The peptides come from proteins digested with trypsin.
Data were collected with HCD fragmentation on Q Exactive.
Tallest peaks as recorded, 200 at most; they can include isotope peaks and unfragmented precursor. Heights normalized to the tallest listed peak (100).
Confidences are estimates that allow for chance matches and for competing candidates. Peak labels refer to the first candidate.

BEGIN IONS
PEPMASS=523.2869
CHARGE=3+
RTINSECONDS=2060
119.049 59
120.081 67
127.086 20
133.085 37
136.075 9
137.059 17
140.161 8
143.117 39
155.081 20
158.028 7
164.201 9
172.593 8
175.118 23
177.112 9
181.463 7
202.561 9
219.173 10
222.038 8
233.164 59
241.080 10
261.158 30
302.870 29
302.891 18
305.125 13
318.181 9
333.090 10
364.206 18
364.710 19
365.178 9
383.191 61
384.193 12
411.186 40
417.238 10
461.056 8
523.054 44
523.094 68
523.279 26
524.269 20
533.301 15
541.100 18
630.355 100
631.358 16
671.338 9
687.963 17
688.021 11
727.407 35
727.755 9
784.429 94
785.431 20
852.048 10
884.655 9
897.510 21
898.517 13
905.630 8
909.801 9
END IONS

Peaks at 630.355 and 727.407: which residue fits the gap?
The two peaks differ by 97.052; this matches proline (P), residue mass 97.053.

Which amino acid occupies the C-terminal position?
R = arginine.

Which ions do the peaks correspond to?
immonium F 120.081, GP-CO internal 127.086, GP internal 155.081, y1 175.118, IF-CO internal 233.164, b2 241.080, IF internal 261.158, FIG internal 318.181, y7^2+ 364.206, a4 383.191, a4 isotope 384.193, b4 411.186, y5 533.301, y6 630.355, y6 isotope 631.358, b6 671.338, y7 727.407, p^2+ 784.429, y9 897.510, y9 isotope 898.517

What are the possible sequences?
[-17.0265]-QEGIIFIGPPSSAIR
ID confidence: 99%

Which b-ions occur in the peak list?
b2, b4 and b6.